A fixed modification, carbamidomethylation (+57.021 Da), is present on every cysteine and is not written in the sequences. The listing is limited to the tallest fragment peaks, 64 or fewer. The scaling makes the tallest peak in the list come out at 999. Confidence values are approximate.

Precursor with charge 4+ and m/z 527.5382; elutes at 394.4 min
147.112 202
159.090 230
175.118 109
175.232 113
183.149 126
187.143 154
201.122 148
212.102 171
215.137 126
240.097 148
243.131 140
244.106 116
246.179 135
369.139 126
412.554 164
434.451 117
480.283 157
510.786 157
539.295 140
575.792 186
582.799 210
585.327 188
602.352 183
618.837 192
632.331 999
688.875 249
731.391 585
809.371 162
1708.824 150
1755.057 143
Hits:
#1 RQEKEHIVGWLEQEVVK, probability 90%
PTMs: none
Formula: C94H151N27O28
Monoisotopic mass: 2106.1222 Da
Precursor mass error: +0.7 ppm
Source protein: ATP synthase subunit b (TRIADDRAFT_63741, B3RRP7)
Residues: 205-221
Precursor neutral mass: 2106.124 Da
Stretches of unproven order: R1-V8, Q13-V15
Assignments: 147.112 -> y1, 159.090 -> Imm-W, 215.137 -> LE-CO internal, 243.131 -> LE internal, 244.106 -> GW internal, 246.179 -> y2, 510.786 -> b8^2, 539.295 -> b9^2, 585.327 -> y5-NH3, 602.352 -> y5, 632.331 -> b10^2, 688.875 -> b11^2, 731.391 -> y6

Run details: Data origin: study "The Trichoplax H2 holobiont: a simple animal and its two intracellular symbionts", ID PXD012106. Organism: Trichoplax sp. H2. Sample conditions: material: whole animals. Digestion of the proteins employed trypsin. Spectra from Q Exactive, fragmentation method HCD.